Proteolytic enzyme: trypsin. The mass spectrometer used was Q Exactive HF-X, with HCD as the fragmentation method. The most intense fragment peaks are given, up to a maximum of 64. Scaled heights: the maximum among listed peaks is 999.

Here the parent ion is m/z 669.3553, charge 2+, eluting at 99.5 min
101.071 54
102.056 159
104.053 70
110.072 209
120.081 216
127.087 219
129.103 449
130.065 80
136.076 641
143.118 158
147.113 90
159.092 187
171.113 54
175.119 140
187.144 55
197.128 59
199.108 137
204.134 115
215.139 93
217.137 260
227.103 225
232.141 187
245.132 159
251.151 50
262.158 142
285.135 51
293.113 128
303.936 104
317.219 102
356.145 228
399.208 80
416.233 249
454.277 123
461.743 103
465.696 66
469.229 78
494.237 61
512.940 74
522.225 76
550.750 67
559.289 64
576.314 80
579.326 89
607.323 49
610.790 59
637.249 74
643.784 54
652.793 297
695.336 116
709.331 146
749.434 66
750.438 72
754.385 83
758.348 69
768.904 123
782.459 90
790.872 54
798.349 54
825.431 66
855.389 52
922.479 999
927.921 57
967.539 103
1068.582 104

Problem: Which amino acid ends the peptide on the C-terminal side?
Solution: That is arginine (R).

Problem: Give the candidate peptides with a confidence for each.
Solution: MLK[Carbamyl]PAFIFDGR
Reliability: 90%

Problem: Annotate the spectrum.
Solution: 175.12 -> y1, 232.14 -> y2, 494.24 -> y4, 607.32 -> y5, 754.39 -> y6, 825.43 -> y7, 922.48 -> y8, 461.74 -> y8²⁺, 245.13 -> b2, 416.23 -> b3, 399.21 -> b3-NH3, 217.14 -> a2, 104.05 -> M immonium, 120.08 -> F immonium

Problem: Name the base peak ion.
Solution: m/z 922.479 corresponds to y8, i.e. the last 8 residues (PAFIFDGR), charge 1+.